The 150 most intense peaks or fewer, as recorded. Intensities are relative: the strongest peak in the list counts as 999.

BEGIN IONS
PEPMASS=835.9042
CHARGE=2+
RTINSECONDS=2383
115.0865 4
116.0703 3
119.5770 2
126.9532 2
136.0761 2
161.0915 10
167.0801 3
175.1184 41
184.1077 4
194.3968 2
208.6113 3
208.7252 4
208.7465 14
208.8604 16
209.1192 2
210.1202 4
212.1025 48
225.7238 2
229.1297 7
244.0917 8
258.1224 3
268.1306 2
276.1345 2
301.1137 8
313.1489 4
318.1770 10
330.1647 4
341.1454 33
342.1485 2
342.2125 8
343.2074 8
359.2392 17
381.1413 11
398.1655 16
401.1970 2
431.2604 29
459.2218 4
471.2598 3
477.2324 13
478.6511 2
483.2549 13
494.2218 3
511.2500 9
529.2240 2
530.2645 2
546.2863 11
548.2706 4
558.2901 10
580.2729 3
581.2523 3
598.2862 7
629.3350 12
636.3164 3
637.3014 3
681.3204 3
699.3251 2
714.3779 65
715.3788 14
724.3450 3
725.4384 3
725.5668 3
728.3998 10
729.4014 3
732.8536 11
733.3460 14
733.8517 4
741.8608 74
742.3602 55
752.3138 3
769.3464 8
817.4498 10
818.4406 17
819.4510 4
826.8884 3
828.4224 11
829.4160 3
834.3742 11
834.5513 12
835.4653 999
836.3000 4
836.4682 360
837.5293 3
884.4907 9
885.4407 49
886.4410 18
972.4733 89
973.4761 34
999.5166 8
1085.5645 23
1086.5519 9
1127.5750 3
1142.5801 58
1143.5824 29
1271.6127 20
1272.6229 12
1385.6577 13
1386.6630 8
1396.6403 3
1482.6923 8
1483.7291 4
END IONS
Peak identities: 175.1184 [y1], 318.1770 [y2], 431.2604 [y3], 546.2863 [y4], 714.3779 [y6], 828.4224 [y7], 885.4407 [y8], 972.4733 [y9], 1085.5645 [y10], 1142.5801 [y11], 1271.6127 [y12], 636.3164 [y12^2], 1385.6577 [y13], 741.8608 [y14^2], 529.2240 [b5], 699.3251 [b7], 732.8536 [y14-H2O^2], 733.3460 [y14-NH3^2], 268.1306 [b3-H2O], 681.3204 [b7-H2O], 161.0915 [a2], 826.8884 [precursor-H2O^2], 184.1077 [PN-CO internal], 212.1025 [PN internal], 244.0917 [NE internal], 301.1137 [NEG internal], 341.1454 [PNE internal], 398.1655 [PNEG internal], 511.2500 [PNEGL internal], 598.2862 [PNEGLS internal], 342.1485 [PNE internal+i], 715.3788 [y6+i], 733.8517 [y14-NH3^2+i], 742.3602 [y14^2+i], 886.4410 [y8+i], 973.4761 [y9+i], 1143.5824 [y11+i], 1272.6229 [y12+i], 1386.6630 [y13+i]
Assignment: TSPNEGLSGNPADLE(+14.02)R, strong
Elemental formula: C68H111N21O28; Mass error: +1.9 ppm; Explained intensity: 33%; Cleavages seen: 13 of 15; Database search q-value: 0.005; Source protein: Plasma membrane calcium-transporting ATPase 1 (Atp2b1, G5E829); Taxon: Mus musculus; Observed mass: 1669.794 Da; Stretches of unproven order: T1-S2, P11-A12

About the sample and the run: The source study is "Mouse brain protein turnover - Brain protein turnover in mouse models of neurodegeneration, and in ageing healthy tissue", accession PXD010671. Sample origin: Mus musculus. Mice fed 13C6-lysine diet for 6-8 days; tissue fractionated, proteins detergent-extracted, SDS-PAGE, 16 gel slices in-gel trypsin digested; nanoLC C18 120 min gradient, Q Exactive Plus DDA HCD; SILAM turnover and label-free quantification in MaxQuant. The sample: medium: heavy lysine (13C6-lysine) diet. The proteins underwent trypsin digestion. The fragments were produced by HCD.